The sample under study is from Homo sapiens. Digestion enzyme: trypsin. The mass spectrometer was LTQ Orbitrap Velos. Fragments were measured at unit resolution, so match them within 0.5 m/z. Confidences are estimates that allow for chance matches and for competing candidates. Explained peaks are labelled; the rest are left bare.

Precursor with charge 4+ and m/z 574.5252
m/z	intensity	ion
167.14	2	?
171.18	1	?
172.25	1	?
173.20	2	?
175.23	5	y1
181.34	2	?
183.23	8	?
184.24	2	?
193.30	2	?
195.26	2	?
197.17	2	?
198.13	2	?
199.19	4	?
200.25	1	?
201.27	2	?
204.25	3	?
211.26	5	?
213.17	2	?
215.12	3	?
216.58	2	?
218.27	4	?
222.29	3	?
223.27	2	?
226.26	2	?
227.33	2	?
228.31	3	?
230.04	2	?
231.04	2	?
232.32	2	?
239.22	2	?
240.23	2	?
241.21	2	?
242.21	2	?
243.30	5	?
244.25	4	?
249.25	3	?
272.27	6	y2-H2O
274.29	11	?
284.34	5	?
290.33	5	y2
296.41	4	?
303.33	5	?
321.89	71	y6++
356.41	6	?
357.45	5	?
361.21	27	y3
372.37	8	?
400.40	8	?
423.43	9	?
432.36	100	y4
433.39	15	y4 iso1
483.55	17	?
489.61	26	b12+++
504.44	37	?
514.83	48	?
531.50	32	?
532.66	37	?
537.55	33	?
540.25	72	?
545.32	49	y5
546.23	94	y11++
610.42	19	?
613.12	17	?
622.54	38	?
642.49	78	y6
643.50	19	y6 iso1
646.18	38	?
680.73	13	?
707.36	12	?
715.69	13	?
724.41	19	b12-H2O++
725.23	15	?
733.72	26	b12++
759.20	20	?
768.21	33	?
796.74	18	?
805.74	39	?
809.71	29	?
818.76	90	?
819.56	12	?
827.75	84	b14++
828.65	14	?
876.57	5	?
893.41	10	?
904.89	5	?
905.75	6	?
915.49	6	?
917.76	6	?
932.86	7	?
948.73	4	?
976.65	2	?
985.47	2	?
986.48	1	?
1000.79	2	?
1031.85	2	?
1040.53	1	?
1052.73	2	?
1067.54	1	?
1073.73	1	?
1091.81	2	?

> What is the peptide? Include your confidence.
IREEELC[Carbamidomethyl]HHSSSSTPLAADR, confident, 99%

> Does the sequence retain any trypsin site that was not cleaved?
Missed cleavages: 1; C-terminal to R2.

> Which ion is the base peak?
m/z 432.36, ion y4, the last 4 residues (AADR), charge 1+.

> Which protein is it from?
Nuclear envelope pore membrane protein POM 121 (POM121, Q96HA1), residues 455 to 474.